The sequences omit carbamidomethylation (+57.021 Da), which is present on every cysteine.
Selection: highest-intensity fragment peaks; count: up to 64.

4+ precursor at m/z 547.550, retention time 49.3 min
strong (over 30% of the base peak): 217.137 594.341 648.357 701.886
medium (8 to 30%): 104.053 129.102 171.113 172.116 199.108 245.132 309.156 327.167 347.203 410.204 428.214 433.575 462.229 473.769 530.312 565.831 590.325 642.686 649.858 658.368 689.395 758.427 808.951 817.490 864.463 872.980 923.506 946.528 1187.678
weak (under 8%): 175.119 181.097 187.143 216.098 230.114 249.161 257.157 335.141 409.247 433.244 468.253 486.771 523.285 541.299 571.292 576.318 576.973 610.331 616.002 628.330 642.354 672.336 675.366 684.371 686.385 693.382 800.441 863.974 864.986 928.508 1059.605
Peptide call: MLPTQTISQGAIEKVKDATR
How sure: 99%
Modified residues: none; Molecular formula: C93H163N27O31S; Explained intensity: 82%; Cleavages seen: 17 of 19; Source protein: Carbamoyl-phosphate synthase [ammonia], mitochondrial (CPS1, P31327); Position in protein: 1209-1228; Measured neutral mass: 2186.171 Da
Marked peaks: 175.119 y1, 347.203 y3, 462.229 y4, 590.325 y5, 689.395 y6, 817.490 y7, 409.247 y7^2, 946.528 y8, 473.769 y8^2, 1059.605 y9, 530.312 y9^2, 565.831 y10^2, 1187.678 y11, 594.341 y11^2, 658.368 y12^2, 701.886 y13^2, 468.253 y13^3, 758.427 y14^2, 808.951 y15^2, 872.980 y16^2, 923.506 y17^2, 616.002 y17^3, 648.357 y18^3, 245.132 b2, 571.292 b5, 672.336 b6, 649.858 y12-17^2, 800.441 y15-17^2, 863.974 y16-18^2, 864.463 y16-17^2, 217.137 a2, 171.113 internal PT-28, 181.097 internal PT-18, 199.108 internal PT, 216.098 internal SQ, 230.114 internal TQ, 309.156 internal PTQ-18, 327.167 internal PTQ, 428.214 internal PTQT, 541.299 internal PTQTI, 628.330 internal PTQTIS, 104.053 imm(M)

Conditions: Material from Homo sapiens was analysed. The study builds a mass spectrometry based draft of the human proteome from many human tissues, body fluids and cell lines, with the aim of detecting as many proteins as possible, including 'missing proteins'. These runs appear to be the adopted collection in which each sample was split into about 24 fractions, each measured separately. The fragments were produced by HCD.